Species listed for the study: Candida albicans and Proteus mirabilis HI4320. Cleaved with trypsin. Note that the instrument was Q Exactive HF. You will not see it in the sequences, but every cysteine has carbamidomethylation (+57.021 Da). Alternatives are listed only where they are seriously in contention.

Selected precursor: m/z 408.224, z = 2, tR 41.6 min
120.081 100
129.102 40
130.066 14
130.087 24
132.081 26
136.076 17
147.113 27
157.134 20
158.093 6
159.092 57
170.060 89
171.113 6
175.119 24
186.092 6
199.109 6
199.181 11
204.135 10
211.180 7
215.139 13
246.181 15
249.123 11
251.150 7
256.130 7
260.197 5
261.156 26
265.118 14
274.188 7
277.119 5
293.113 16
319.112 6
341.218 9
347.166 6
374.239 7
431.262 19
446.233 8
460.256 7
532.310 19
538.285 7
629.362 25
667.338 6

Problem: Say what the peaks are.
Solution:
mz,ion
159.092,W immonium
129.102,y1-H2O
147.113,y1
261.156,y3
629.362,y7
130.087,y1-NH3
431.262,y5
532.310,y6
204.135,y2
256.130,int. PTG
374.239,y4

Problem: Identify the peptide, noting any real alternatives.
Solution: WPTGLGGK (0.99)

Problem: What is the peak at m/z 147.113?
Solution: m/z 147.113: y1, the last residue (K), charge 1+.

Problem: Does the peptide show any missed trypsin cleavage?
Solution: No site was missed.

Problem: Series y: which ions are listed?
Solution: y1, y2, y3, y4, y5, y6 and y7.

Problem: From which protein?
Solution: Phosphate-binding protein PstS (pstS, B4EZJ5, Proteus mirabilis), residues 193 to 200.